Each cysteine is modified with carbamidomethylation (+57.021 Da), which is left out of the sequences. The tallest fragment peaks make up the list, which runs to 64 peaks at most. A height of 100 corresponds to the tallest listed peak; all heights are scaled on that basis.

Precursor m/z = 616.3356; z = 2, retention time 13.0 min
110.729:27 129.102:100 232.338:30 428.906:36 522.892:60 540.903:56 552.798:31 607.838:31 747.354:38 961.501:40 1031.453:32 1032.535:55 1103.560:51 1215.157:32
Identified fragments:
y1-H2O	129.102
y9	1032.535
y10	1103.560
y8	961.501
y6	747.354
ID: KAATLDEAREK
Estimated probability: 0.90
Close rivals: none found
Modified residues: none; Theoretical neutral mass: 1230.6568 Da; Precursor error: -0.1 ppm; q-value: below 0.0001; Species: Bacillus atrophaeus; Residues whose order the peaks leave open: T4-L5, D6-K11

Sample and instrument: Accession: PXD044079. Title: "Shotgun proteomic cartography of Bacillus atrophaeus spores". This one is from Bacillus atrophaeus ATCC 9372. Experimental condition: strain: ATCC 9372; material: spores; extract: SDS-PAGE single band, trypsin digest. Digest: trypsin. Instrument: Q Exactive HF.